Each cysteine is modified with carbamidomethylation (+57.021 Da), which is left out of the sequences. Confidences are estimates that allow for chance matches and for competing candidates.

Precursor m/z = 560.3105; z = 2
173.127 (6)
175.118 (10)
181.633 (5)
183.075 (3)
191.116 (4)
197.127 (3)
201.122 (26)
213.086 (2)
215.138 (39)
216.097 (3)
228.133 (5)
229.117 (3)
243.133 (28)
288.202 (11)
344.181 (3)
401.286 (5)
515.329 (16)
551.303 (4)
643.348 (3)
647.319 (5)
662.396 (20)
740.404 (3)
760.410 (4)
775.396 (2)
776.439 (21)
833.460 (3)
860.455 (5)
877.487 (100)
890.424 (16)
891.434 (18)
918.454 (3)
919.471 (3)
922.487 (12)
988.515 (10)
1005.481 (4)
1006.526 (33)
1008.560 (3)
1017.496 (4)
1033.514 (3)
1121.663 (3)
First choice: IETNFNILR (confidence 99%)
Modified residues: none; Monoisotopic mass: 1118.6084 Da; Backbone bonds with an ion: 8 of 8; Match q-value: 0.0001; Protein: Recyclin-1 (RCY1, P39531); Protein positions: 154-162; Protein's organism: Saccharomyces cerevisiae; Stretches of unproven order: none
Assigned peaks:
mz,ion
175.12,y1
288.20,y2
401.29,y3
515.33,y4
662.40,y5
776.44,y6
877.49,y7
1006.53,y8
243.13,b2
344.18,b3
860.46,y7-NH3
988.52,y8-H2O
215.14,a2
551.30,parent-H2O++
216.10,int TN
228.13,int NI

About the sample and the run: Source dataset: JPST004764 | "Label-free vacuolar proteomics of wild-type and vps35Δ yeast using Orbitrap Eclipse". Biological source: Saccharomyces cerevisiae. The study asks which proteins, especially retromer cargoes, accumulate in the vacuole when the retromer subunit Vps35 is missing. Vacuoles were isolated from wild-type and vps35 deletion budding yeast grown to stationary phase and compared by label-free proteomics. Vacuole isolation from stationary-phase cells; digestion with the Preomics iST kit; label-free DDA on an Orbitrap Eclipse with FAIMS (-45/-65 V); Proteome Discoverer search against UniProt yeast, 1% FDR. Cleavage enzyme: trypsin. Instrument used: Orbitrap Eclipse. Fragmentation used: HCD.